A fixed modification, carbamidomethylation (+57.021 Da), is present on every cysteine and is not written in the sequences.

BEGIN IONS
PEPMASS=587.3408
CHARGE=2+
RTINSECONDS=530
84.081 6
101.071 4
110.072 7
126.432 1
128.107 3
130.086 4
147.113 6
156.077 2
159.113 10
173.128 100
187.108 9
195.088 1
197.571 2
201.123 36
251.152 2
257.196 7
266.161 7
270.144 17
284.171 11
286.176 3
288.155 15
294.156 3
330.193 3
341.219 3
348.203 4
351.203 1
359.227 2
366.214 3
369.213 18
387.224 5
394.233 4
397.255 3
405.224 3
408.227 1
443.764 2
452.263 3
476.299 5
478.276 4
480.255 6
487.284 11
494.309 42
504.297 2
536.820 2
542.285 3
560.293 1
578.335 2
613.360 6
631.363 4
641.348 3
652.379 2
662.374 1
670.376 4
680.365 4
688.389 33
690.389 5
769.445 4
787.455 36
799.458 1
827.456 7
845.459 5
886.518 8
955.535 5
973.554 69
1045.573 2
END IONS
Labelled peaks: 84.081 is K-NH3 immonium | 110.072 is H immonium | 130.086 is y(1)-NH3 | 147.113 is y(1) | 159.113 is VS-CO internal | 173.128 is a(2) | 187.108 is VS internal | 195.088 is GH internal | 201.123 is b(2) | 251.152 is LH internal | 266.161 is y(2)-H2O | 270.144 is b(3)-H2O | 284.171 is y(2) | 286.176 is VSV internal | 288.155 is b(3) | 294.156 is VGH internal | 348.203 is HPL internal | 359.227 is a(4) | 369.213 is b(4)-H2O | 387.224 is b(4) | 394.233 is y(7)(2+) | 397.255 is y(3) | 405.224 is GHPL internal | 443.764 is y(8)(2+) | 476.299 is y(4)-H2O | 478.276 is y(9)-H2O(2+) | 487.284 is y(9)(2+) | 494.309 is y(4) | 536.820 is y(10)(2+) | 578.335 is parent-H2O(2+) | 631.363 is y(5) | 652.379 is a(7) | 680.365 is b(7) | 688.389 is y(6) | 787.455 is y(7) | 886.518 is y(8) | 955.535 is y(9)-H2O | 973.554 is y(9)
Assignment: TVSVVGHPLHK
P(correct): 0.99
Formula: C53H88N16O14
Error: +0.4 ppm
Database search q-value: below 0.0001

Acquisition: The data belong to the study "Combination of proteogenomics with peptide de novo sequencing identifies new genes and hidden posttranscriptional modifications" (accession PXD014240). The sample was prepared from Sordaria macrospora. Conditions of this sample: strain: R19027 (wild type); genotype: wild type; genome: PRJNA391581; material: mycelium; time: 7 days; medium: BMM liquid medium; method: trypsin digestion, pH 8. Protein cleavage by trypsin.